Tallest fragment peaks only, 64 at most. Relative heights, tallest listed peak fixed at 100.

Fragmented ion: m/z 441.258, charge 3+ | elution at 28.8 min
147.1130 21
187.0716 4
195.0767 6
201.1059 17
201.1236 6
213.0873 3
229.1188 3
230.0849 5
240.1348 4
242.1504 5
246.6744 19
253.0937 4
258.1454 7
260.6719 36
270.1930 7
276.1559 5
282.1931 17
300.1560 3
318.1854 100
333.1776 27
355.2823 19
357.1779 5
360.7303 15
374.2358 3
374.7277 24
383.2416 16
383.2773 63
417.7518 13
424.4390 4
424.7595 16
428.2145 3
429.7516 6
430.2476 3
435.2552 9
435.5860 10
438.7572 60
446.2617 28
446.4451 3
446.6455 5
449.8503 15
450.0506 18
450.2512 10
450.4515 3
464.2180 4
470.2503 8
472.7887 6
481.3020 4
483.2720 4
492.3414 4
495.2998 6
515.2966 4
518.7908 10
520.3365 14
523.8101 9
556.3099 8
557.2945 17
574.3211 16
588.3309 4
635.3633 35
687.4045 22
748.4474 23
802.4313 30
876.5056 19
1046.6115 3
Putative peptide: RLLHDLQIGEK, high
PTMs: none
Chemical formula: C58H100N18O17
Calculated monoisotopic mass: 1320.7514 Da
Matched intensity: 76%
Bonds covered: 9 of 10
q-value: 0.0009
Cleavage: one end was not made by the enzyme
Annotated peaks: b5++ 318.1854; b3+ 383.2773; b7++ 438.7572; b4++ 260.6719; b5+ 635.3633; y7+ 802.4313; y4+ 446.2617; y3+ 333.1776; b6++ 374.7277; b6+ 748.4474; y6+ 687.4045; y1+ 147.1130; b7+ 876.5056; a3+ 355.2823; y5-NH3+ 557.2945; y5+ 574.3211; b4+ 520.3365; precursor-NH3+++ 435.5860; b9++ 523.8101; precursor-H2O+++ 435.2552; y5-H2O+ 556.3099; y8++ 470.2503; y2-H2O+ 258.1454; b2+ 270.1930; b7-H2O++ 429.7516; b8++ 495.2998; internal DL-CO 201.1236; internal LQ 242.1504; internal DLQ 357.1779; y2+ 276.1559; internal GE 187.0716; internal HD 253.0937; b10++ 588.3309; a4+ 492.3414; b9-NH3++ 515.2966; internal DL 229.1188; b7-NH3++ 430.2476; internal QIGE 428.2145; b9+ 1046.6115; internal IGE 300.1560

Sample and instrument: Organisms in this study: Homo sapiens and Mus musculus. Digestion: trypsin. Instrument: Orbitrap Fusion Lumos (fragmentation by HCD).